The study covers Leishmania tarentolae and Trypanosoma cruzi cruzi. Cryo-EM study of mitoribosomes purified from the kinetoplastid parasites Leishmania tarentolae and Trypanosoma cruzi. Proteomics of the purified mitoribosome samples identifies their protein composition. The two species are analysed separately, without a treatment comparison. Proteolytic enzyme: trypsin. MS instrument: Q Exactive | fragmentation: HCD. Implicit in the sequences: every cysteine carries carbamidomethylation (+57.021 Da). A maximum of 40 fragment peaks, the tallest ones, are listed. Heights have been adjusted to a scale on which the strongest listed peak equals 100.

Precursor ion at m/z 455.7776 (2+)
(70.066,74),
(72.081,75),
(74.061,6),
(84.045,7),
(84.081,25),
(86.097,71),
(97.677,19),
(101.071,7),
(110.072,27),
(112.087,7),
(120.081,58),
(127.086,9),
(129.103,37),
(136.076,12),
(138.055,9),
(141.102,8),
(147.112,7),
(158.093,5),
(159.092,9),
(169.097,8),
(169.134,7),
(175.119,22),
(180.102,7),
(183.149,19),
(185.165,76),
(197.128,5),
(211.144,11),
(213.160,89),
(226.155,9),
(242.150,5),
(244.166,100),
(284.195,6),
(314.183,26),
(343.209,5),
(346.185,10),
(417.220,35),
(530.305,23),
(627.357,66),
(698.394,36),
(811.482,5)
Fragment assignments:
175.119	y(1) +R
346.185	y(3) +GN
417.220	y(4) +A
530.305	y(5) +L
627.357	y(6) +P
314.183	y(6)^2
698.394	y(7) +A
811.482	y(8) +L
213.160	b(2) +VL
284.195	b(3) +A
158.093	y(1)-17
185.165	a(2)
141.102	internal AP-28
169.097	internal AP
183.149	internal PL-28
211.144	internal PL
242.150	internal LAG
70.066	immonium P
72.081	immonium V
86.097	immonium L/I
112.087	immonium R-17
Peptide candidates:
  VLAPLAGNR (99%)
PTMs: none | Molecular formula: C40H71N13O11 | Theoretical neutral mass: 909.5396 Da | Cleavages seen: 7 of 8 | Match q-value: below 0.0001 | Source protein: Uncharacterized protein (LtaPh_3023500, A0A640KM91) | Residues: 5-13 | Precursor neutral mass: 909.541 Da | Order taken from the database: G7-N8